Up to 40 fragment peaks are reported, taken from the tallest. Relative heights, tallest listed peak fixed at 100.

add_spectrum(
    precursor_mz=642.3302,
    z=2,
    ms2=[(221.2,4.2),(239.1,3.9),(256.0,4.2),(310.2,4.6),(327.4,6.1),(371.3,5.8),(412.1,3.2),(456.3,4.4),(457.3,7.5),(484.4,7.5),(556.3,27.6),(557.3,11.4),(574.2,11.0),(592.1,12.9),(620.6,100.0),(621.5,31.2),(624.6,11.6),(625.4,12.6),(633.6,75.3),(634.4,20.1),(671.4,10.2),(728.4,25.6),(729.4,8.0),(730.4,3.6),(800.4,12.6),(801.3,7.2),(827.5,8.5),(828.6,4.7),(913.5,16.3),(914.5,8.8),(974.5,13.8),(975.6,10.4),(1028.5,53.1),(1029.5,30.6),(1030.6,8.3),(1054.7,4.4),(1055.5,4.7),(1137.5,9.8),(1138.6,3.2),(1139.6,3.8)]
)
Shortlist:
1. (+26.02)-TKDIEDVFYK (prob. 80%)
2. other (prob. 20%)
Measured neutral mass: 1282.646 Da
Labelled peaks:
239.1 → b2-NH3
310.2 → y2
327.4 → y5-H2O^2+
371.3 → b3
456.3 → a4
457.3 → y3
484.4 → b4
556.3 → y4
557.3 → y4 isotope
633.6 → p-H2O^2+
671.4 → y5
728.4 → b6
729.4 → b6 isotope
800.4 → y6
801.3 → y6 isotope
827.5 → b7
828.6 → b7 isotope
913.5 → y7
914.5 → y7 isotope
974.5 → b8
975.6 → b8 isotope
1028.5 → y8
1029.5 → y8 isotope
1137.5 → b9
1139.6 → y9-NH3

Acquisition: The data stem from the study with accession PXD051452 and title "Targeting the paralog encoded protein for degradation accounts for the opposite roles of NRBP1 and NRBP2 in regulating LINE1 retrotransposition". This one is from Homo sapiens. The sample: strain: MCF-7; material: cells; extract: immunoprecipitate, in-gel trypsin digest. Protease for the digest: trypsin. Fragments were measured at unit resolution, so match them within 0.5 m/z.